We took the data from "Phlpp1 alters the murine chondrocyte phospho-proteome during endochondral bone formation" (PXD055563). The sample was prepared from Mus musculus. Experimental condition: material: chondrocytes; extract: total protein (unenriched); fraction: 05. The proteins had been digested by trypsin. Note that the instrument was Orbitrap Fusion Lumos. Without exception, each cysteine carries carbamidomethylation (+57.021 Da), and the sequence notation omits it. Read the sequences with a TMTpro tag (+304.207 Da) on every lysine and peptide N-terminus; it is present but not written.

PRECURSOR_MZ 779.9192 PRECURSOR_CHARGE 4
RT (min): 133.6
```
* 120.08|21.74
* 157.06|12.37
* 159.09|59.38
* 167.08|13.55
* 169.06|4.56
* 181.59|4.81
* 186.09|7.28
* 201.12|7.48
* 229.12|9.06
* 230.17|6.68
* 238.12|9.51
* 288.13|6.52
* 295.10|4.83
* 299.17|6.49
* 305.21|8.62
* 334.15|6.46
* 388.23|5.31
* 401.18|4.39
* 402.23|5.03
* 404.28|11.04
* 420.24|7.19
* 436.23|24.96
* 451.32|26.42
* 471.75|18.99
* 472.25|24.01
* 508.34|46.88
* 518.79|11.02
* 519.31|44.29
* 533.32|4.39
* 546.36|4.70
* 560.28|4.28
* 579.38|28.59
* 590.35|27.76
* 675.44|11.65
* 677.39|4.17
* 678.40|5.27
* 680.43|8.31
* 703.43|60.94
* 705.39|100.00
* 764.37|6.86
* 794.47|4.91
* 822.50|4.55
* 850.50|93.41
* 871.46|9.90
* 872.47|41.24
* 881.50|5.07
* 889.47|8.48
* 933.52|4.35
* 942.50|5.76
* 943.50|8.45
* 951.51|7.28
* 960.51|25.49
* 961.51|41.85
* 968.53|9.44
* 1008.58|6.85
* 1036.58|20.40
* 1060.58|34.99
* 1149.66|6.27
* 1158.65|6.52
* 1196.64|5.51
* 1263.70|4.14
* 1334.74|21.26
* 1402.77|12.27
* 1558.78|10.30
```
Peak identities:
m/z 451.32: y(1)+ +K
m/z 508.34: y(2)+ +G
m/z 579.38: y(3)+ +A
m/z 680.43: y(4)+ +T
m/z 794.47: y(5)+ +N
m/z 881.50: y(6)+ +S
m/z 968.53: y(7)+ +S
m/z 1196.64: y(9)+ +DI
m/z 420.24: b(1)+ +D
m/z 533.32: b(2)+ +L
m/z 590.35: b(3)+ +G
m/z 703.43: b(4)+ +I
m/z 850.50: b(5)+ +F
m/z 1036.58: b(6)+ +W
m/z 1149.66: b(7)+ +L
m/z 1263.70: b(8)+ +N
m/z 1334.74: b(9)+ +A
m/z 951.51: y(7)-NH3+
m/z 675.44: a(4)+
m/z 822.50: a(5)+
m/z 1008.58: a(6)+
m/z 186.09: internal NA
m/z 201.12: internal IS
m/z 229.12: internal DI
m/z 288.13: internal TW
m/z 299.17: internal LNA
m/z 334.15: internal FW
m/z 401.18: internal WVD
m/z 120.08: imm(F)
m/z 159.09: imm(W)
m/z 305.21: whole tag
Top candidate: DLGIFWLNAAETWVDISSNTAGK - near certain, 99%
Elemental formula: C130[13C]14H220N30[15N]4O42; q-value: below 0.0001; From protein: Neutral alpha-glucosidase AB (Ganab, Q8BHN3); Protein positions: 310-332; Order taken from the database: A10-V14, D15-I16